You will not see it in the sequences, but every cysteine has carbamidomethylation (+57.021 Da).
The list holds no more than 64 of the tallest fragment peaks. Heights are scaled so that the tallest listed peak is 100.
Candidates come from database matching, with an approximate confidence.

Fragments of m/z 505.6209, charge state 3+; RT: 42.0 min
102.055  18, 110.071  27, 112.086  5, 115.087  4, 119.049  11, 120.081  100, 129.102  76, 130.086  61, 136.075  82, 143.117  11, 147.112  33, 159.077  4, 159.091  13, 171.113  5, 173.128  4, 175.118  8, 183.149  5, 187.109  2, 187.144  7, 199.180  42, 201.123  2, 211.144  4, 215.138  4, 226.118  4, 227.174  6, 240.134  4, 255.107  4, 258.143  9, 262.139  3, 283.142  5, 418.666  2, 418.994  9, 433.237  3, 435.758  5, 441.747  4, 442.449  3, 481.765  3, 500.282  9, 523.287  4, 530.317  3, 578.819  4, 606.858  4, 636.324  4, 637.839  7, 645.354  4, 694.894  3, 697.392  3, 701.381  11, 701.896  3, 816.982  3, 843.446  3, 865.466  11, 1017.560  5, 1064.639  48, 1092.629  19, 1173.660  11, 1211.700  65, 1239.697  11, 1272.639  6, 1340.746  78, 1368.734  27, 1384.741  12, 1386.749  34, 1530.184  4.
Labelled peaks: y1 = 147.112; y8 = 1017.560; y9 = 1173.660; y11(2+) = 701.381; b2 = 227.174; b7(2+) = 441.747; b9 = 1092.629; b10 = 1239.697; b11 = 1368.734; y1-H2O = 129.102; y1-NH3 = 130.086; y2-H2O = 258.143; y8-H2O(2+) = 500.282; y9-NH3(2+) = 578.819; y10-NH3(2+) = 636.324; y11-NH3 = 1384.741; b7-NH3 = 865.466; b7-NH3(2+) = 433.237; b8-NH3(2+) = 481.765; a2 = 199.180; a9 = 1064.639; a10 = 1211.700; a11 = 1340.746; E immonium = 102.055; R-NH3 immonium = 112.086; F immonium = 120.081
Best candidate: LIDRPMRPLFEK (99%)
Formula: C69H115N19O17S; Mass error: -2.0 ppm; Share of listed intensity explained: 68%; Neutral mass: 1513.841 Da; Order taken from the database: P5-R7, P8-L9

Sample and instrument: Sample conditions: material: cell pellet. enzyme=trypsin. The mass spectrometer was Q Exactive.